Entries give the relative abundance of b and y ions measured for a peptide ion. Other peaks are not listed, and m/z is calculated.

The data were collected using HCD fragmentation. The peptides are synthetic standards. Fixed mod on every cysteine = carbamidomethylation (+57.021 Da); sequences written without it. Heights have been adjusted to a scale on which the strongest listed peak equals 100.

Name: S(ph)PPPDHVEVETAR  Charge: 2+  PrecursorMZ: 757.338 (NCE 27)
m/z=175.119, I=1 = y1;
m/z=347.204, I=2 = y3;
m/z=362.111, I=1 = b3;
m/z=575.315, I=1 = y5;
m/z=576.786, I=4 = y10 2+;
m/z=625.312, I=38 = y11 2+;
m/z=673.839, I=100 = y12 2+;
m/z=704.357, I=3 = y6;
m/z=803.426, I=3 = y7;
m/z=940.485, I=6 = y8;
m/z=1152.564, I=19 = y10;
m/z=1249.617, I=4 = y11

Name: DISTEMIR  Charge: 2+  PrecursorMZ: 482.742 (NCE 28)
m/z=175.119, I=3 = y1;
m/z=229.118, I=17 = b2;
m/z=288.203, I=1 = y2;
m/z=316.150, I=2 = b3;
m/z=368.687, I=1 = y6 2+;
m/z=419.243, I=5 = y3;
m/z=548.286, I=10 = y4;
m/z=649.334, I=14 = y5;
m/z=736.366, I=100 = y6

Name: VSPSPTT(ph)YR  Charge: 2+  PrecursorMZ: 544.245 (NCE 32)
m/z=175.119, I=13 = y1;
m/z=187.108, I=26 = b2;
m/z=338.182, I=48 = y2;
m/z=359.152, I=63 = y5 2+;
m/z=371.193, I=3 = b4;
m/z=402.668, I=8 = y6 2+;
m/z=451.194, I=98 = y7 2+;
m/z=494.710, I=15 = y8 2+;
m/z=717.297, I=100 = y5;
m/z=901.382, I=34 = y7;
m/z=988.414, I=4 = y8

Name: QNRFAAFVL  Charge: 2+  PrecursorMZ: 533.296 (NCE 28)
m/z=132.102, I=11 = y1;
m/z=231.170, I=17 = y2;
m/z=309.161, I=1 = b5 2+;
m/z=344.680, I=8 = b6 2+;
m/z=399.210, I=1 = b3;
m/z=418.214, I=14 = b7 2+;
m/z=467.748, I=2 = b8 2+;
m/z=617.315, I=5 = b5;
m/z=688.353, I=36 = b6;
m/z=835.421, I=100 = b7;
m/z=934.489, I=20 = b8

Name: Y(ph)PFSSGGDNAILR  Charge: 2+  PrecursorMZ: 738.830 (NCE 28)
m/z=175.119, I=13 = y1;
m/z=288.203, I=8 = y2;
m/z=341.090, I=30 = b2;
m/z=401.287, I=2 = y3;
m/z=451.738, I=2 = y9 2+;
m/z=472.324, I=3 = y4;
m/z=488.158, I=15 = b3;
m/z=568.788, I=8 = y11 2+;
m/z=575.190, I=13 = b4;
m/z=586.367, I=11 = y5;
m/z=617.315, I=42 = y12 2+;
m/z=758.416, I=12 = y7;
m/z=815.437, I=34 = y8;
m/z=902.469, I=68 = y9;
m/z=989.501, I=100 = y10;
m/z=1136.569, I=34 = y11

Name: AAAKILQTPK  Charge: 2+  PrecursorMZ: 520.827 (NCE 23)
m/z=143.081, I=19 = b2;
m/z=147.113, I=8 = y1;
m/z=214.119, I=13 = b3;
m/z=244.166, I=62 = y2;
m/z=342.214, I=25 = b4;
m/z=345.213, I=15 = y3;
m/z=414.271, I=28 = y7 2+;
m/z=449.790, I=100 = y8 2+;
m/z=455.298, I=33 = b5;
m/z=473.272, I=16 = y4;
m/z=485.308, I=29 = y9 2+;
m/z=568.382, I=17 = b6;
m/z=586.356, I=65 = y5;
m/z=696.440, I=15 = b7;
m/z=699.440, I=97 = y6;
m/z=797.488, I=46 = b8;
m/z=827.535, I=22 = y7;
m/z=898.572, I=25 = y8

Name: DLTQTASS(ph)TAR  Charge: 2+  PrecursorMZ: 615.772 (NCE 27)
m/z=175.119, I=12 = y1;
m/z=229.118, I=61 = b2;
m/z=330.166, I=26 = b3;
m/z=347.204, I=10 = y3;
m/z=451.192, I=10 = y8 2+;
m/z=458.225, I=7 = b4;
m/z=501.716, I=26 = y9 2+;
m/z=559.272, I=9 = b5;
m/z=601.234, I=19 = y5;
m/z=672.271, I=58 = y6;
m/z=773.319, I=100 = y7;
m/z=884.340, I=39 = b8;
m/z=901.378, I=7 = y8;
m/z=1002.425, I=32 = y9

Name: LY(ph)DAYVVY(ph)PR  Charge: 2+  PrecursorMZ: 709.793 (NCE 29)
m/z=175.119, I=41 = y1;
m/z=272.172, I=26 = y2;
m/z=357.121, I=39 = b2;
m/z=472.148, I=67 = b3;
m/z=515.201, I=51 = y3;
m/z=543.185, I=48 = b4;
m/z=614.270, I=63 = y4;
m/z=706.248, I=8 = b5;
m/z=713.338, I=100 = y5;
m/z=876.402, I=67 = y6;
m/z=947.439, I=33 = y7;
m/z=1062.466, I=42 = y8

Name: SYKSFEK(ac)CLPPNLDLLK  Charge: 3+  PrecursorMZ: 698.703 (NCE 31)
m/z=147.113, I=6 = y1;
m/z=251.103, I=5 = b2;
m/z=260.197, I=2 = y2;
m/z=373.281, I=3 = y3;
m/z=379.198, I=1 = b3;
m/z=406.747, I=6 = y7 2+;
m/z=455.274, I=43 = y8 2+;
m/z=456.727, I=7 = b7 2+;
m/z=466.230, I=1 = b4;
m/z=488.308, I=2 = y4;
m/z=536.742, I=3 = b8 2+;
m/z=613.298, I=2 = b5;
m/z=715.435, I=5 = y6;
m/z=742.341, I=7 = b6;
m/z=812.488, I=25 = y7;
m/z=909.540, I=100 = y8;
m/z=912.446, I=13 = b7;
m/z=1022.624, I=6 = y9;
m/z=1072.477, I=11 = b8;
m/z=1182.655, I=2 = y10;
m/z=1185.561, I=6 = b9

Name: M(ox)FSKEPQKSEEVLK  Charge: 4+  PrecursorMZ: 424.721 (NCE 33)
m/z=147.113, I=100 = y1;
m/z=180.136, I=3 = y3 2+;
m/z=260.197, I=61 = y2;
m/z=295.111, I=9 = b2;
m/z=353.201, I=27 = y9 3+;
m/z=359.265, I=24 = y3;
m/z=382.143, I=5 = b3;
m/z=416.742, I=8 = y7 2+;
m/z=438.914, I=3 = y11 3+;
m/z=467.924, I=12 = y12 3+;
m/z=480.772, I=2 = y8 2+;
m/z=488.308, I=22 = y4;
m/z=510.238, I=2 = b4;
m/z=516.947, I=4 = y13 3+;
m/z=529.298, I=63 = y9 2+;
m/z=540.263, I=5 = b9 2+;
m/z=593.819, I=3 = y10 2+;
m/z=617.350, I=10 = y5;
m/z=639.281, I=2 = b5;
m/z=657.867, I=4 = y11 2+;
m/z=701.383, I=7 = y12 2+;
m/z=704.383, I=37 = y6;
m/z=832.477, I=25 = y7;
m/z=960.536, I=4 = y8;
m/z=1057.589, I=8 = y9

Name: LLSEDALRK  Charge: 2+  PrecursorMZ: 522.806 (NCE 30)
m/z=147.113, I=15 = y1;
m/z=227.175, I=28 = b2;
m/z=244.171, I=2 = y4 2+;
m/z=314.207, I=5 = b3;
m/z=366.206, I=1 = y6 2+;
m/z=409.722, I=32 = y7 2+;
m/z=416.298, I=3 = y3;
m/z=466.264, I=28 = y8 2+;
m/z=487.335, I=9 = y4;
m/z=602.362, I=14 = y5;
m/z=731.405, I=12 = y6;
m/z=818.437, I=100 = y7;
m/z=898.499, I=4 = b8;
m/z=931.521, I=10 = y8

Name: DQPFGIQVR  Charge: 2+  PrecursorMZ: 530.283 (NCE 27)
m/z=175.119, I=2 = y1;
m/z=244.093, I=32 = b2;
m/z=274.187, I=1 = y2;
m/z=341.146, I=1 = b3;
m/z=402.246, I=5 = y3;
m/z=408.740, I=100 = y7 2+;
m/z=515.330, I=3 = y4;
m/z=572.352, I=17 = y5;
m/z=719.420, I=10 = y6;
m/z=816.473, I=70 = y7

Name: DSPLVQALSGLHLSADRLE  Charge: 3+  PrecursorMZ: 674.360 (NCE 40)
m/z=148.060, I=9 = y1;
m/z=203.066, I=11 = b2;
m/z=261.145, I=4 = y2;
m/z=300.119, I=20 = b3;
m/z=413.203, I=32 = b4;
m/z=417.246, I=27 = y3;
m/z=470.746, I=40 = y8 2+;
m/z=512.271, I=9 = b5;
m/z=527.288, I=5 = y9 2+;
m/z=532.273, I=7 = y4;
m/z=555.799, I=10 = y10 2+;
m/z=599.315, I=31 = y11 2+;
m/z=603.310, I=17 = y5;
m/z=655.857, I=22 = y12 2+;
m/z=690.342, I=100 = y6;
m/z=691.375, I=60 = y13 2+;
m/z=755.405, I=29 = y14 2+;
m/z=803.426, I=79 = y7;
m/z=804.939, I=45 = y15 2+;
m/z=861.481, I=7 = y16 2+;
m/z=910.007, I=4 = y17 2+;
m/z=940.485, I=61 = y8;
m/z=1053.569, I=8 = y9;
m/z=1110.590, I=24 = y10;
m/z=1197.622, I=39 = y11;
m/z=1310.706, I=14 = y12;
m/z=1381.743, I=13 = y13